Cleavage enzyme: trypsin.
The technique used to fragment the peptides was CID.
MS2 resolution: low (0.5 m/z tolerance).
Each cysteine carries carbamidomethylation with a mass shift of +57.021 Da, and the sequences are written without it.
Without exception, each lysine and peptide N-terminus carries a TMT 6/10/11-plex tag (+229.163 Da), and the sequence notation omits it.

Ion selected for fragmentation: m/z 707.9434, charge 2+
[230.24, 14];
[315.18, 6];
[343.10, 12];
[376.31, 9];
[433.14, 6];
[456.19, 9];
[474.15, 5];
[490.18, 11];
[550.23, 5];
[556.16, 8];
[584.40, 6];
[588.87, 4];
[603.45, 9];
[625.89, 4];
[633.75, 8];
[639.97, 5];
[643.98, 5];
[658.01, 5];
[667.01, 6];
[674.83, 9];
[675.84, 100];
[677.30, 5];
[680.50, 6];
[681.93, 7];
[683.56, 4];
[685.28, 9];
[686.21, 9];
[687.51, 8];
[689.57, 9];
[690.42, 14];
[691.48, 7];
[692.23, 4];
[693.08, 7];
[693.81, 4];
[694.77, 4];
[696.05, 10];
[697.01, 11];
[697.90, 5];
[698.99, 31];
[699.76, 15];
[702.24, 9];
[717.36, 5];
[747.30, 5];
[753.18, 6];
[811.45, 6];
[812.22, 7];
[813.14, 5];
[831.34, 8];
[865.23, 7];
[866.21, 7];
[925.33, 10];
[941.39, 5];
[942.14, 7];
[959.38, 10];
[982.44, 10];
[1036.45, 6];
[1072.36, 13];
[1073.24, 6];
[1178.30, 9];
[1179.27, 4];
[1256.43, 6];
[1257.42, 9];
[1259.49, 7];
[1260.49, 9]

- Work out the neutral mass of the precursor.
  Multiplying (m/z − 1.00728) by 2 gives a neutral mass of 1413.872 Da.

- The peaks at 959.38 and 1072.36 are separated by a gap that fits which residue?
  That is a gap of 112.98, so it matches leucine or isoleucine (L/I) (residue mass 113.08).

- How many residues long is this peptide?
  Length: 9 residues.

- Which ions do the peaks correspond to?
  376.31 = y1, 433.14 = y2, 490.18 = y3, 603.45 = y4, 717.36 = y5, 831.34 = y6, 959.38 = y7, 1072.36 = y8, 343.10 = b1, 456.19 = b2, 584.40 = b3, 812.22 = b5, 925.33 = b6, 982.44 = b7, 941.39 = y7-H2O, 315.18 = a1, 698.99 = p-H2O++, 813.14 = b5 isotope, 1073.24 = y8 isotope

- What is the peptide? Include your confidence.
  1) LIQNNLGGK [99%]

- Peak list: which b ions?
  b1, b2, b3, b5, b6 and b7.

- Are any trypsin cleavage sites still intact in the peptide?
  No missed cleavages.

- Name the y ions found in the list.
  y1, y2, y3, y4, y5, y6, y7 and y8.